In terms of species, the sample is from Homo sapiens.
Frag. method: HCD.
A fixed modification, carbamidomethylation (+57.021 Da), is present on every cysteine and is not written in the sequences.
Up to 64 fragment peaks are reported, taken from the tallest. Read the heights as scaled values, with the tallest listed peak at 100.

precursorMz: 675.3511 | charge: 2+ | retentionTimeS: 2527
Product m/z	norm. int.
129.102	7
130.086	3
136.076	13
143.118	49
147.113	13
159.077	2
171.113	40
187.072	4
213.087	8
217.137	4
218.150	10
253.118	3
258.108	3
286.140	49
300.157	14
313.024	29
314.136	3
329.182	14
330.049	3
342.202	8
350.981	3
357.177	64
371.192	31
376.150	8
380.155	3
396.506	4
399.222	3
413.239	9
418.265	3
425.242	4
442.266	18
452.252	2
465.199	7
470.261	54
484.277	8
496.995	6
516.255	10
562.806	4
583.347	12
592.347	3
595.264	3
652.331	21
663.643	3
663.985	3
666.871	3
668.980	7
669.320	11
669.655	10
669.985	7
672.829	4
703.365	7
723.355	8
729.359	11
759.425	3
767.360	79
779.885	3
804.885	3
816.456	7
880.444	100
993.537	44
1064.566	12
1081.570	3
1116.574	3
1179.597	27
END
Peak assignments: y(1)-H2O (129.102), y(1)-NH3 (130.086), a(2) (143.118), y(1) (147.113), int DA-CO (159.077), b(2) (171.113), int DA (187.072), y(2) (218.150), b(3) (286.140), int DAL (300.157), a(4) (329.182), int LID (342.202), b(4) (357.177), int VDAL (399.222), int DALI (413.239), y(4) (418.265), a(5) (442.266), b(5)-H2O (452.252), b(5) (470.261), b(6) (583.347), y(6) (652.331), y(7)-CH4SO (703.365), y(7) (767.360), y(8) (880.444), y(9) (993.537), y(10) (1064.566), y(11) (1179.597)
Candidate sequences:
1. AVDALIDSM(ox)SLAK (high)
Modified residues: oxidation on M9 | Chemical formula: C57H100N14O21S | Error: -2.3 ppm | Explained intensity: 73% | Bond coverage: 9 of 12 | Order not fixed by the main ion series: A1-V2, S8-M9, S10-L11